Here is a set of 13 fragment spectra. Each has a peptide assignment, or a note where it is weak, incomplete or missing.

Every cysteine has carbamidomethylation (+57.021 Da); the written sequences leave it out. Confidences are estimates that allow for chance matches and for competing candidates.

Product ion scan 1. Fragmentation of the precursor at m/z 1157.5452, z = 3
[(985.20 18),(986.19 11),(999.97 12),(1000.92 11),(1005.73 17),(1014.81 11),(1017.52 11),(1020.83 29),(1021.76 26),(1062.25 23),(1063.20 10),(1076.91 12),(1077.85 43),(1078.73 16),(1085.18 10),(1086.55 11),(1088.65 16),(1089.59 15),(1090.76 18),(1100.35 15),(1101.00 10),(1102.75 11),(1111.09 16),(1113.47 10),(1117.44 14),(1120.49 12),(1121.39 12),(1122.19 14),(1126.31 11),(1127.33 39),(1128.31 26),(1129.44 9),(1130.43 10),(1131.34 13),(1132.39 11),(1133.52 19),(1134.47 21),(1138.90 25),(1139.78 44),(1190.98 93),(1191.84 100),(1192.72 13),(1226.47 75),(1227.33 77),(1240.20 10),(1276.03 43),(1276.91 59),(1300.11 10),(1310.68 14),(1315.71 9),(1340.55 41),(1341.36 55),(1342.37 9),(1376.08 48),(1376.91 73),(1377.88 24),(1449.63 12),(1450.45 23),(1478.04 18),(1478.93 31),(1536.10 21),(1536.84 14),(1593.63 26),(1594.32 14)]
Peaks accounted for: 1017.52 = b10, 1077.85 = y21(2+), 1088.65 = b11, 1127.33 = y22(2+), 1190.98 = y24(2+), 1226.47 = y25(2+), 1276.03 = y26(2+), 1315.71 = b14, 1340.55 = y27(2+), 1376.08 = y28(2+), 1449.63 = y29(2+)
What it could be:
1) AVIDDGFAEVAGAVLAAYESGELAAAMAQ[Deamidated]GHDGYK selected as M+2 0.90
Monoisotopic mass: 3467.6191 Da
Matched intensity: 27%
Backbone bonds with an ion: 8 of 34
Order not fixed by the main ion series: A1-G6, G12-A13, L15-K35

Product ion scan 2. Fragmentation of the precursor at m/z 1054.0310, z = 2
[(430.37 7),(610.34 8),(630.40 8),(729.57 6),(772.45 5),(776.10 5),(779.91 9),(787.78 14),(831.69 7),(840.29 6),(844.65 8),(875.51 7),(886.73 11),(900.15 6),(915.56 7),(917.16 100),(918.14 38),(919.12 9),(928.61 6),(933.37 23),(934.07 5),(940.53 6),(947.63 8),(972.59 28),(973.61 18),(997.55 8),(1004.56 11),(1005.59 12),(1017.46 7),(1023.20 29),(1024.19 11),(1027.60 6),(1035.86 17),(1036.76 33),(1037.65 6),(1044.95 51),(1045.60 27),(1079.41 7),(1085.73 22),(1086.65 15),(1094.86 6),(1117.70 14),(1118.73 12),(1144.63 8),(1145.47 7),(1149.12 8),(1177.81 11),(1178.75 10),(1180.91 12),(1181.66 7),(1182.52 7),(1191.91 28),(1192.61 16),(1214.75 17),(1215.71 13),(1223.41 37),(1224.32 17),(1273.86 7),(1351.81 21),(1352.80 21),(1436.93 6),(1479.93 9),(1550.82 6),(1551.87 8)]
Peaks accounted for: 430.37 = y4, 610.34 = b5-18, 630.40 = y6, 729.57 = y7, 776.10 = y15(2+), 875.51 = b7-18, 915.56 = y9, 972.59 = y10, 973.61 = y10 M+1, 1004.56 = b8-18, 1005.59 = b8-17, 1044.95 = p-18(2+), 1085.73 = y11, 1086.65 = y11 M+1, 1117.70 = b9-18, 1118.73 = b9-18 M+1, 1192.61 = b10, 1214.75 = y12, 1215.71 = y12 M+1, 1351.81 = y13, 1352.80 = y13 M+1, 1479.93 = y14, 1550.82 = y15, 1551.87 = y15 M+1
What it could be:
1) QLWQ[Deamidated]AQHELGGEVAEALAR 0.40
2) QLWQAQHELGGEVAEALAR selected as M+1 0.35
3) QLWQAQ[Deamidated]HELGGEVAEALAR 0.10
A deamidated peptide is hard to tell from a heavier isotope of the unmodified one.

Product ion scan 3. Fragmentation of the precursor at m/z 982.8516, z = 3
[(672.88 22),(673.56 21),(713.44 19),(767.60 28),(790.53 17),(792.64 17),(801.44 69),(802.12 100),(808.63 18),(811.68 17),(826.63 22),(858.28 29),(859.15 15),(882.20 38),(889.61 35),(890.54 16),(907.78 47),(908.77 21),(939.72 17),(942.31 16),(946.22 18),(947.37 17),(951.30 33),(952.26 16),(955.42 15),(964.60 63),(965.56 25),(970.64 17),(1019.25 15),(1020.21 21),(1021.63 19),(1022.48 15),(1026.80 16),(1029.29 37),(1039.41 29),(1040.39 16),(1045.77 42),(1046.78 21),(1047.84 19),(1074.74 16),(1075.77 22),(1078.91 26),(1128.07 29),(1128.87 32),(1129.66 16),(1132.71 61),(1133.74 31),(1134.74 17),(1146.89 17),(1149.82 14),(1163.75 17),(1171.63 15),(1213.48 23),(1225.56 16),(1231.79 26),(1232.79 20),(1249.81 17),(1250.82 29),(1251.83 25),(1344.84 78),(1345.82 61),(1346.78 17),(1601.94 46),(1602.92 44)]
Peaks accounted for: 790.53 = y8, 792.64 = y17-18(2+), 801.44 = y17(2+), 858.28 = y18(2+) or b16(2+), 882.20 = b26(3+), 889.61 = y9, 890.54 = y9 M+1, 907.78 = b17(2+), 942.31 = b18-18(2+), 951.30 = b18(2+), 1020.21 = b20-18(2+), 1029.29 = b20(2+), 1045.77 = y11, 1046.78 = y11 M+1, 1078.91 = b21(2+), 1132.71 = y12, 1133.74 = y12 M+1, 1213.48 = y24(2+), 1231.79 = y13 or b11, 1344.84 = b12, 1345.82 = b12 M+1, 1601.94 = y17, 1602.92 = y17 M+1
What it could be:
1) GGYQDKPKLPFIPGSEVSGVVTEVASGVK selected as M+1 0.85
Monoisotopic mass: 2944.5546 Da
Matched intensity: 48%
Backbone bonds with an ion: 7 of 28
Order not fixed by the main ion series: G1-D5, K6-I12, P13-V17, G19-V20, T22-S26, G27-K29

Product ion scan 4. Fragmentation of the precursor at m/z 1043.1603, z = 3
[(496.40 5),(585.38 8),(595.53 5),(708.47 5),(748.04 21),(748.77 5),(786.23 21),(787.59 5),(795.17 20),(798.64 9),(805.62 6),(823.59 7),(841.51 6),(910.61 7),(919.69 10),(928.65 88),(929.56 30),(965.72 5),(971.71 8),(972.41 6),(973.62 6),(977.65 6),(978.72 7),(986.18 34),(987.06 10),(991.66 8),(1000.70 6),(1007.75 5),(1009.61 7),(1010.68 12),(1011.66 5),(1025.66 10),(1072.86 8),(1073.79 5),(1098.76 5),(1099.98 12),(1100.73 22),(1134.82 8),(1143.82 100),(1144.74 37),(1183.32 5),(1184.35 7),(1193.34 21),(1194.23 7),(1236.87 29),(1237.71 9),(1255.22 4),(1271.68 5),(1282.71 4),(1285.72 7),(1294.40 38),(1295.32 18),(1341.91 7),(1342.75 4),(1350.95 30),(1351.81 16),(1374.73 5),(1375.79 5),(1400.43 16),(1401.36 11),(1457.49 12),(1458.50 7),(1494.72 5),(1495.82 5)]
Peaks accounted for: 585.38 = y5, 748.04 = y14(2+), 798.64 = y15(2+), 823.59 = b8-18, 841.51 = b8, 910.61 = b9-18, 919.69 = y17-18(2+), 928.65 = y17(2+) or b9, 973.62 = y9, 986.18 = y18(2+), 1099.98 = y20(2+), 1143.82 = y21(2+), 1193.34 = y22(2+), 1236.87 = y23(2+), 1282.71 = y12, 1294.40 = y24(2+), 1350.95 = y25(2+), 1400.43 = y26(2+), 1494.72 = y14, 1495.82 = y14 M+1
What it could be:
1) TIIVLDSVSVEDPYTPDATHSDADHTATR selected as M+1 0.99
Monoisotopic mass: 3125.4789 Da
Matched intensity: 53%
Backbone bonds with an ion: 13 of 28
Order not fixed by the main ion series: T1-I3, V10-E11, D12-Y14, P16-D17, A18-H20, S21-D24, H25-R29

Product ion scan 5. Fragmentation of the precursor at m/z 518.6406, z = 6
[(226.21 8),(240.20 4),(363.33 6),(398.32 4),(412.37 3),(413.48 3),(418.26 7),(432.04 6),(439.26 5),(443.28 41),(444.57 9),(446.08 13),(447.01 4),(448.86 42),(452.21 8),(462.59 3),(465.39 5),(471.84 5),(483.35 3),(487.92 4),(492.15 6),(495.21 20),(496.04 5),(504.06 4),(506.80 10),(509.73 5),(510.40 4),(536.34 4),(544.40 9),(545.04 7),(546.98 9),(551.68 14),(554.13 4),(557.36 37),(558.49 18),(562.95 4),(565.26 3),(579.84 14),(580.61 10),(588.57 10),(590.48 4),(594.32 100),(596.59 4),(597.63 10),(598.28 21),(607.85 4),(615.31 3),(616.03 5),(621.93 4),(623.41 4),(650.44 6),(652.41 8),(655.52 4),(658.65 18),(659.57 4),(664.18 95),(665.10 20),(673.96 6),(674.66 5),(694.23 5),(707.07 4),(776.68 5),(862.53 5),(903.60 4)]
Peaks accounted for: 226.21 = y2-18, 398.32 = y4, 510.40 = b6, 544.40 = y11(2+), 551.68 = b19(3+), 579.84 = y12(2+), 594.32 = b14(2+) or b20(3+), 623.41 = y6, 652.41 = b8, 658.65 = b15(2+), 664.18 = y21(3+) or y14(2+), 862.53 = y9
What it could be:
1) AAAAKPAAPKPAAAKPAAPQPAAPKPAAPKPGPK selected as M+1 0.90
Monoisotopic mass: 3104.7975 Da
Matched intensity: 39%
Backbone bonds with an ion: 9 of 33
Order not fixed by the main ion series: A1-P6, P9-K15, P16-P19, Q20-A22, P24-K25, P26-A28, P29-K30, P31-K34

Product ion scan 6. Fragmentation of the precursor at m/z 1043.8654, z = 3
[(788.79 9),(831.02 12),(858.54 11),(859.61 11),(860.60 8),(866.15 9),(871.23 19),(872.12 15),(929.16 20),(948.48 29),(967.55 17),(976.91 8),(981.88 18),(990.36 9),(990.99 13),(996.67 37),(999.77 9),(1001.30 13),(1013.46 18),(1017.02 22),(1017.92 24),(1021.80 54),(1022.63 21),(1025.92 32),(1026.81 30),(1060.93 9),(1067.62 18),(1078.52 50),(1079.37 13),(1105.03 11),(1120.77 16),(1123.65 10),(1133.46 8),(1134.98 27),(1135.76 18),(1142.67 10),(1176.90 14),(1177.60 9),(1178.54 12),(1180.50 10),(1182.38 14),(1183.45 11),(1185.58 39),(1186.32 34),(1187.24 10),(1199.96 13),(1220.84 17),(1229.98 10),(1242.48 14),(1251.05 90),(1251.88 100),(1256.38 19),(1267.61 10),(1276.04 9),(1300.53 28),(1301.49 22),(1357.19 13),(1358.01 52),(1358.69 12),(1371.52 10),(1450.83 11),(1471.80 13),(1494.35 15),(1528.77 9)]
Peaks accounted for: 788.79 = b14(2+), 929.16 = y16(2+), 1021.80 = y17(2+), 1078.52 = y18(2+) or b18(2+), 1134.98 = y19(2+) or b19(2+), 1185.58 = y20(2+), 1251.05 = y21(2+), 1358.01 = y23(2+), 1450.83 = y24(2+), 1494.35 = y25(2+)
What it could be:
1) AASWNVMTLIWDSTYLRFLAN[Deamidated]GKEVSR 0.85
Monoisotopic mass: 3128.5753 Da
Matched intensity: 29%
Backbone bonds with an ion: 8 of 26
Order not fixed by the main ion series: N5-V6, T8-I10, D12-T14, Y15-R27

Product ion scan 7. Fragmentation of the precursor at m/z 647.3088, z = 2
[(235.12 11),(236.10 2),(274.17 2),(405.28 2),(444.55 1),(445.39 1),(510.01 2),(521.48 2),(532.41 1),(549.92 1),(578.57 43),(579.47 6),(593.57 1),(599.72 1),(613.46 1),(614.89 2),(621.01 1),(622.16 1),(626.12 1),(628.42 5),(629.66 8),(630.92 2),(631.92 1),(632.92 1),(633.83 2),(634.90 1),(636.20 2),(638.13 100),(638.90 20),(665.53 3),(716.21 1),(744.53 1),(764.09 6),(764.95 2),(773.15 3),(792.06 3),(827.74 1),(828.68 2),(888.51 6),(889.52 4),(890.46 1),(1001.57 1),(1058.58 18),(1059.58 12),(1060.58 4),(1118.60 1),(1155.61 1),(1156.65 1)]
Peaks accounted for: 235.12 = b2, 274.17 = b3-18, 578.57 = y11(2+), 638.13 = p-18(2+), 888.51 = y8, 889.52 = y8 M+1, 1058.58 = y10, 1059.58 = y10 M+1, 1118.60 = b11
What it could be:
1) HPGLPCANVGDR selected as M+1 0.99
Monoisotopic mass: 1291.6092 Da
Matched intensity: 66%
Backbone bonds with an ion: 4 of 11
Order not fixed by the main ion series: G3-L4, P5-D11

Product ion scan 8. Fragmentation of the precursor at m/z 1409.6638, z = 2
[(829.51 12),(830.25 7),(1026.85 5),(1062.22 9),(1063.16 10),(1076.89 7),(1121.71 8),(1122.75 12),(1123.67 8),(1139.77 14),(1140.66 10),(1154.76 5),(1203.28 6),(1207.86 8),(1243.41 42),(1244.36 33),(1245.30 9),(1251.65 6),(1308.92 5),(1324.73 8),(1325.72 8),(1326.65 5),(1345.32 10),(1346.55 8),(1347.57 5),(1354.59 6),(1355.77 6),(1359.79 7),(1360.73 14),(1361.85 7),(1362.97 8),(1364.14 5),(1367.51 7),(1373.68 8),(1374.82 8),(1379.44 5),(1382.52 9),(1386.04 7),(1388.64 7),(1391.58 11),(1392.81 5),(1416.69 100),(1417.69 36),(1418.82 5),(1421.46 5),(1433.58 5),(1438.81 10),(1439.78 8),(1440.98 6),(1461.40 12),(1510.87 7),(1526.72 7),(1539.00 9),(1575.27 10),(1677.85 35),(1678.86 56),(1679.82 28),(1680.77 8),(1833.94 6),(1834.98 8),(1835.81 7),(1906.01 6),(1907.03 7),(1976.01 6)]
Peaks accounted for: 1121.71 = b13-18, 1122.75 = b13-17, 1123.67 = b13-17 M+1, 1139.77 = b13, 1140.66 = b13 M+1, 1324.73 = y12, 1325.72 = y12 M+1, 1360.73 = b16-18, 1438.81 = y13, 1439.78 = y13 M+1, 1677.85 = y16, 1976.01 = y20
What it could be:
1) ANLGDLSGLAAGVPAANPMMDGQEFNGAK selected as M+2 0.35
2) ANLGDLSGLAAGVPAANPMMDGQEFN[Deamidated]GAK selected as M+1 0.20
A deamidated peptide is hard to tell from a heavier isotope of the unmodified one.

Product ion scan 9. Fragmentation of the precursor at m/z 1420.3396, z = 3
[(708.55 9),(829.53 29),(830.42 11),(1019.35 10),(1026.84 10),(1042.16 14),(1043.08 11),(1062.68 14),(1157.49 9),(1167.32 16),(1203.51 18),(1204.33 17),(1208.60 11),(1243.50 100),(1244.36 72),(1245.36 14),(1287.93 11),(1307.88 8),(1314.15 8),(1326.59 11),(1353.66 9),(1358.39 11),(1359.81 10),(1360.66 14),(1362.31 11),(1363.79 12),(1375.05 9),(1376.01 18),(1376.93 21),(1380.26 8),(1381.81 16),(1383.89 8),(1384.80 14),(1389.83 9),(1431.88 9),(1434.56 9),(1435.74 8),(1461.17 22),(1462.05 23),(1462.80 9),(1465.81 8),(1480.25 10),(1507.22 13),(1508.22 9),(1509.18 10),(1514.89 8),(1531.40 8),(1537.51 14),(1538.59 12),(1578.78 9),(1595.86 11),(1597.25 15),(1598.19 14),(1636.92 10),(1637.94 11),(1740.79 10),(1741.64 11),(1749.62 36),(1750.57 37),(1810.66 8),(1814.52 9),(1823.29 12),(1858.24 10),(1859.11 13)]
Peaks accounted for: 708.55 = y13(2+), 1042.16 = y19(2+), 1157.49 = y21(2+), 1287.93 = y12, 1307.88 = y23(2+) or b23(2+), 1362.31 = b37(3+), 1507.22 = y26(2+), 1514.89 = b27(2+), 1636.92 = y28(2+), 1749.62 = y30(2+), 1823.29 = y31(2+)
What it could be:
1) ANTAGQAFPQCVFDHWDVMPMNPLDKGTQANTLVTNIR selected as M+1 0.70
2) AN[Deamidated]TAGQAFPQCVFDHWDVMPMNPLDKGTQANTLVTNIR 0.05
3) ANTAGQAFPQ[Deamidated]CVFDHWDVMPMNPLDKGTQANTLVTNIR 0.05
A deamidated peptide is hard to tell from a heavier isotope of the unmodified one.

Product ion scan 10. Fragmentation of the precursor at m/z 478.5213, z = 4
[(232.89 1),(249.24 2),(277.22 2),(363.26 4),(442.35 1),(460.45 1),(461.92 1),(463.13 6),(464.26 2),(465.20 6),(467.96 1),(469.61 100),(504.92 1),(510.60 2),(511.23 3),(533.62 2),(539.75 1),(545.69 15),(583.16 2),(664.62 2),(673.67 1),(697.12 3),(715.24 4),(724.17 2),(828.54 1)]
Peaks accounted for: 249.24 = a2, 363.26 = y3, 465.20 = y13(3+), 697.12 = y13(2+), 724.17 = b13(2+)
What it could be:
1) YLIKPAYLKPASTTSTR selected as M+1 0.85
Monoisotopic mass: 1909.0673 Da
Matched intensity: 11%
Backbone bonds with an ion: 3 of 16
Order not fixed by the main ion series: Y1-K4, P5-T13, S15-R17

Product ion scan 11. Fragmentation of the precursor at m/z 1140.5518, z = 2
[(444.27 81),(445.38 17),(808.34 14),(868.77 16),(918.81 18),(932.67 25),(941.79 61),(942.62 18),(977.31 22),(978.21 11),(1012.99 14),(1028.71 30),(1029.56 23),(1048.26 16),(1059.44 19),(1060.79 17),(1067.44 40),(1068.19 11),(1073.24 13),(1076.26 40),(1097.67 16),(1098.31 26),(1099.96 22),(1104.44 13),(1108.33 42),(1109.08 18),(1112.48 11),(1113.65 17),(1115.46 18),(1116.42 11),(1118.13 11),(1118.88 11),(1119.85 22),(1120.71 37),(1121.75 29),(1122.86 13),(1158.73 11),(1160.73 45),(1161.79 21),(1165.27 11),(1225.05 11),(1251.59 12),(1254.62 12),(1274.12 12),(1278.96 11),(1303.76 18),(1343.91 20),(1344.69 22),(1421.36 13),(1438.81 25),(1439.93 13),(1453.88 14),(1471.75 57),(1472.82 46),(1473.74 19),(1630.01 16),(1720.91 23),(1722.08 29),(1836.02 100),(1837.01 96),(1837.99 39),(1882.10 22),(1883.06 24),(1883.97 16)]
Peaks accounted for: 444.27 = y4, 445.38 = y4 M+1, 808.34 = b9, 941.79 = y17(2+), 977.31 = y18(2+), 1048.26 = y20(2+), 1059.44 = y9, 1067.44 = b21(2+), 1471.75 = y13, 1472.82 = y13 M+1, 1720.91 = b17, 1722.08 = b17 M+1, 1836.02 = b18, 1837.01 = b18 M+1, 1882.10 = y17, 1883.06 = y17 M+1
What it could be:
1) ALAAAPQGQPGEEKKEDDPAEK selected as M+1 0.85
Monoisotopic mass: 2278.1077 Da
Matched intensity: 42%
Backbone bonds with an ion: 8 of 21
Order not fixed by the main ion series: A1-L2, P6-Q9, P10-E13, K14-D17, P19-E21

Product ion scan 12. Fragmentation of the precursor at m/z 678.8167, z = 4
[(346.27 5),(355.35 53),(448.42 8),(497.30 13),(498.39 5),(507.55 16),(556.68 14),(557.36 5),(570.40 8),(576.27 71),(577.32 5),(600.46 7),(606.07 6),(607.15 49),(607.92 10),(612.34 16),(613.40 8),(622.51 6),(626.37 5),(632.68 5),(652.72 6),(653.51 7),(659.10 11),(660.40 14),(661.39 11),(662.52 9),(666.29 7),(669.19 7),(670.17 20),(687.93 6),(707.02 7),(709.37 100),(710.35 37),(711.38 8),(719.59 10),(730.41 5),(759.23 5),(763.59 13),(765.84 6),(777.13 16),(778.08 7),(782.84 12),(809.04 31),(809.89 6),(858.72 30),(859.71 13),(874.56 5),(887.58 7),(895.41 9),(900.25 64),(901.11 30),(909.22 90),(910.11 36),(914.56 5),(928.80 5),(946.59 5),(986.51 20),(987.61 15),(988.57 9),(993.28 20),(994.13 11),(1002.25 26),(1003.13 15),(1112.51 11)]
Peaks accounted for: 355.35 = y6(2+), 448.42 = y7(2+), 497.30 = y4, 498.39 = y4 M+1, 576.27 = y14(3+), 607.15 = b10(2+), 612.34 = y5, 613.40 = y5 M+1, 709.37 = y6, 710.35 = y6 M+1, 777.13 = b13(2+), 809.04 = y20(3+), 858.72 = b14(2+), 895.41 = y7, 909.22 = b15(2+), 986.51 = b8, 987.61 = b8 M+1, 1002.25 = b16(2+)
What it could be:
1) WTHMLMADARPELYTWPDGQHR selected as M+1 0.99
Monoisotopic mass: 2710.2533 Da
Matched intensity: 54%
Backbone bonds with an ion: 9 of 21
Order not fixed by the main ion series: W1-T2, H3-D8, A9-R10, P11-L13, G19-R22

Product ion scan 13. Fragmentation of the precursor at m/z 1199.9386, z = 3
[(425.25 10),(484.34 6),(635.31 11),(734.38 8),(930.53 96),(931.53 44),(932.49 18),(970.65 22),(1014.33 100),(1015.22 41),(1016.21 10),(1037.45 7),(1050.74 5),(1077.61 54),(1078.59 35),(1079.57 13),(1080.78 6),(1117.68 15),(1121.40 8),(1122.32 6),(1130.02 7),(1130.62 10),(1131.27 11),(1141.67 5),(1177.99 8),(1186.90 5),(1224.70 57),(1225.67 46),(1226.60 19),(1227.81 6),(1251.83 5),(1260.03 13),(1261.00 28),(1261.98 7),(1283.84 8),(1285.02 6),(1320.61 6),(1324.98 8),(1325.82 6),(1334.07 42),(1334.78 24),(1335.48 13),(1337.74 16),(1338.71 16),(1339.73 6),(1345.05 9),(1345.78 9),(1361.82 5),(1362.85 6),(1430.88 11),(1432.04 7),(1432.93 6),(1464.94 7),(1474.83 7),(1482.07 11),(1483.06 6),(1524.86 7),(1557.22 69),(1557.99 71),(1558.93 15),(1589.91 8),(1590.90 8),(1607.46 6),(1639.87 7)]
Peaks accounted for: 484.34 = b5, 635.31 = y5, 734.38 = y6, 930.53 = y8, 931.53 = y8 M+1, 970.65 = b20-18(2+), 1037.45 = b21(2+), 1077.61 = y9, 1078.59 = y9 M+1, 1130.02 = b22(2+), 1186.90 = b23(2+), 1224.70 = y10, 1225.67 = y10 M+1, 1260.03 = b24(2+), 1320.61 = y11-17, 1324.98 = b25-18(2+), 1334.07 = b25(2+), 1337.74 = y11, 1338.71 = y11 M+1, 1345.05 = y23(2+), 1345.78 = a15, 1557.22 = y28(2+)
What it could be:
1) EAALVPAGAKPPALSDQDILDWIFFPVVNEGCR selected as M+2 0.45
2) EAALVPAGAKPPALSDQ[Deamidated]DILDWIFFPVVNEGCR selected as M+1 0.25
3) EAALVPAGAKPPALSDQDILDWIFFPVVN[Deamidated]EGCR selected as M+1 0.20
A deamidated peptide is hard to tell from a heavier isotope of the unmodified one.

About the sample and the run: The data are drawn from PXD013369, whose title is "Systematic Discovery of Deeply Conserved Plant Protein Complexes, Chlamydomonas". Derived from Chlamydomonas reinhardtii. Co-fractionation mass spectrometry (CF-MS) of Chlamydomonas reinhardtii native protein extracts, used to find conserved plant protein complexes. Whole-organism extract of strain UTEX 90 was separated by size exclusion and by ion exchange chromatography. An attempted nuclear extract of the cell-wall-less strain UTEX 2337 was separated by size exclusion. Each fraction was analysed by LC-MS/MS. Experimental condition: run type: fraction series; strain: UTEX 2337 (cell wall-less); material: whole cells; extract: nuclear extract (CelLytic PN kit); method: size exclusion fractionation (BioSep-SEC-s4000), Orbitrap Fusion; fraction: 34. Peptides were produced with trypsin as the protease. Fragment m/z values are accurate only to about 0.5.